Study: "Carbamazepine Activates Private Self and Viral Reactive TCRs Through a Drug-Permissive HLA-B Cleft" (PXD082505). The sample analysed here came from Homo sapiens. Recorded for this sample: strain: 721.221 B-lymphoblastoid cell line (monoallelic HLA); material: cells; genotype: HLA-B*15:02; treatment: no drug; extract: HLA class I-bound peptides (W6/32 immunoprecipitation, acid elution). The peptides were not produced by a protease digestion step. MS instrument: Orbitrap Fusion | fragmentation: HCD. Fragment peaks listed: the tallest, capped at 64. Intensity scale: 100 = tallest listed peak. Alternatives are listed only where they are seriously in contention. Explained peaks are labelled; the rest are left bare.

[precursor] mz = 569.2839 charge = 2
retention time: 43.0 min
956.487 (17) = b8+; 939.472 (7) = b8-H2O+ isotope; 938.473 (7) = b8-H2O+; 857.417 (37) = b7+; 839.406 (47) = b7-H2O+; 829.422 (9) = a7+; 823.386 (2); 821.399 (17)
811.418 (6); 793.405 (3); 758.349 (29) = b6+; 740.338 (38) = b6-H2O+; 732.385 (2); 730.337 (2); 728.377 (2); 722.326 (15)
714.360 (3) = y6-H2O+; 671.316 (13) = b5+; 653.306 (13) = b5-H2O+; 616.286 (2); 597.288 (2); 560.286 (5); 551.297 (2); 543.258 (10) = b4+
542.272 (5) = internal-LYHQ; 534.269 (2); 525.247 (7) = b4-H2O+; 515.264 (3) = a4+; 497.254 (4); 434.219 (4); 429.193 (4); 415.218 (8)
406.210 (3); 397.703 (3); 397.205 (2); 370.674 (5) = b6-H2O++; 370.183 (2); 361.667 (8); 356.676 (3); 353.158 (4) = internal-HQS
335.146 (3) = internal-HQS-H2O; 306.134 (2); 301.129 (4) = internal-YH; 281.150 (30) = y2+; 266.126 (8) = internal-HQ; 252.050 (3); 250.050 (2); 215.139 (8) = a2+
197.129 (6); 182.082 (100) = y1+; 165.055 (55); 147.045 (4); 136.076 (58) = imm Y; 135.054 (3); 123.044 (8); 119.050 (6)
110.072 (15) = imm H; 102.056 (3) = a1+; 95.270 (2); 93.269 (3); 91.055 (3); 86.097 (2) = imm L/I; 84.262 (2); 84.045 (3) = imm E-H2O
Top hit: ELYHQSVVY
Conf.: 0.99
Theoretical neutral mass: 1136.5502 Da | Precursor mass error: +2.7 ppm | Bond coverage: 5 of 8 | Species: Homo sapiens | Observed mass: 1136.553 Da